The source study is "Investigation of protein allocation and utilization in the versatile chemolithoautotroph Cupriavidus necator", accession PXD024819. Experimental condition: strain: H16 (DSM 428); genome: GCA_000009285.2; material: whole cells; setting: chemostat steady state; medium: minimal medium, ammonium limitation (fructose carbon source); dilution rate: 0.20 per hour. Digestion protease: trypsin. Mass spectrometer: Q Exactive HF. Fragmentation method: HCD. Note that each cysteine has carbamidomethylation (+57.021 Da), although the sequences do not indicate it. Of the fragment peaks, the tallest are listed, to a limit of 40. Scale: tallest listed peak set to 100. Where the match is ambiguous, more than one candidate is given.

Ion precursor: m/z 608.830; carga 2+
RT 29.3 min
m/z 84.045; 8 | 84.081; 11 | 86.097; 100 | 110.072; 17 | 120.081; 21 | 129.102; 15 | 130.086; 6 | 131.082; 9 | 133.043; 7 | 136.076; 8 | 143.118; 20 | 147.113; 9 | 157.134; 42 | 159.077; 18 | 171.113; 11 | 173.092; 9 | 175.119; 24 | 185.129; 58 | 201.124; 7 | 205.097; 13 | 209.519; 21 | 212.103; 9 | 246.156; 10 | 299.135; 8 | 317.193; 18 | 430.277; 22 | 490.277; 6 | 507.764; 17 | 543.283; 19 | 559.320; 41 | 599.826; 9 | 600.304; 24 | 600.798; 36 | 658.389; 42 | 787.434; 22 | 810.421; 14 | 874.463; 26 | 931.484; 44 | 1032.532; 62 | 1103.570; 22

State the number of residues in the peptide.
A total of 12 residues.

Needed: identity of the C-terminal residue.
That is arginine (R).

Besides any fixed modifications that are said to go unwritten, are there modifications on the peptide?
None to report.

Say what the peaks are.
* 84.05 = immonium E-H2O
* 86.10 = immonium L/I
* 131.08 = internal-TG-CO
* 157.13 = a2
* 159.08 = internal-TG
* 173.09 = internal-AT
* 175.12 = y1
* 185.13 = b2
* 246.16 = y2
* 317.19 = y3
* 430.28 = y4
* 507.76 = y10-H2O(2+)
* 543.28 = y11-H2O(2+)
* 559.32 = y5
* 599.83 = p-H2O(2+)
* 658.39 = y6
* 787.43 = y7
* 874.46 = y8
* 931.48 = y9
* 1032.53 = y10
* 1103.57 = y11

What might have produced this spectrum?
IATGSEVEIAAR
Probability correct: 99%